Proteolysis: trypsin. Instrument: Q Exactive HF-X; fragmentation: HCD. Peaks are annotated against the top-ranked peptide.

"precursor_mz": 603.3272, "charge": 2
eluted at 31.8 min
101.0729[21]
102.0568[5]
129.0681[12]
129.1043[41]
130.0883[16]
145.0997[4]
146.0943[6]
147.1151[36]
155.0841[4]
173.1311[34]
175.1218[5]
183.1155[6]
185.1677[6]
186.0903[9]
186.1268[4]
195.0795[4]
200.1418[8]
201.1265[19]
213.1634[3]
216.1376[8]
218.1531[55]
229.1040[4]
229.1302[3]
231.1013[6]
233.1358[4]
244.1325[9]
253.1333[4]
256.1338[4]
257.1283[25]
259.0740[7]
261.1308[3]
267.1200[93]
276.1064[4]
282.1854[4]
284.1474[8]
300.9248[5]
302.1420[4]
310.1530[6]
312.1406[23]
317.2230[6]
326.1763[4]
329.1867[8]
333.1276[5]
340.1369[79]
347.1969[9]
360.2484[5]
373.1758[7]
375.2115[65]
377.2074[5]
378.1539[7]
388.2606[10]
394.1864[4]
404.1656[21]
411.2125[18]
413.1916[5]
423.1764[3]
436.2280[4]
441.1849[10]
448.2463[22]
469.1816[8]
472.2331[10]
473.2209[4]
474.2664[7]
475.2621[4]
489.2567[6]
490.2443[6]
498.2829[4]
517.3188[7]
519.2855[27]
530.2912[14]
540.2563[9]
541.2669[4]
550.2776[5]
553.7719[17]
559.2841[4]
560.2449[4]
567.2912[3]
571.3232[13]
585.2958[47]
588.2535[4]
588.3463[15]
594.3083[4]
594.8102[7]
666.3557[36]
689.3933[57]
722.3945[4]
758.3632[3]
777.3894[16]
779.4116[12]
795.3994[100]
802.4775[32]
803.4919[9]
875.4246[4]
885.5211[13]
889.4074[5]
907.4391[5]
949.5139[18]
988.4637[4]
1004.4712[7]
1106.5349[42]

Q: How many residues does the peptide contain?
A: Residues: 12.

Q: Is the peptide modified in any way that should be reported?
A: Yes, the peptide has oxidation on M4.

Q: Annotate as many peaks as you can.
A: 147.1151 -> y1, 218.1531 -> y2, 317.2230 -> y3, 388.2606 -> y4, 588.3463 -> y6, 689.3933 -> y7, 802.4775 -> y8, 949.5139 -> y9, 475.2621 -> y9^2+, 129.0681 -> b2, 257.1283 -> b3, 404.1656 -> b4, 129.1043 -> y1-18, 130.0883 -> y1-17, 200.1418 -> y2-18, 201.1265 -> y2-17, 885.5211 -> y9-64, 530.2912 -> y10-18^2+, 559.2841 -> y11-17^2+, 101.0729 -> a2, 229.1302 -> a3, 571.3232 -> p-64^2+, 594.8102 -> p-17^2+, 333.1276 -> int. GQM(ox), 373.1758 -> int. TAEA, 102.0568 -> immonium E

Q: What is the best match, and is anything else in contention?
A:
#1 AGQM(ox)ITAEAVAK | highly likely, 90%

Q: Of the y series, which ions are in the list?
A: y1, y2, y3, y4, y6, y7, y8 and y9.

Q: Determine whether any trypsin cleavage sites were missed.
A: Missed sites: 0.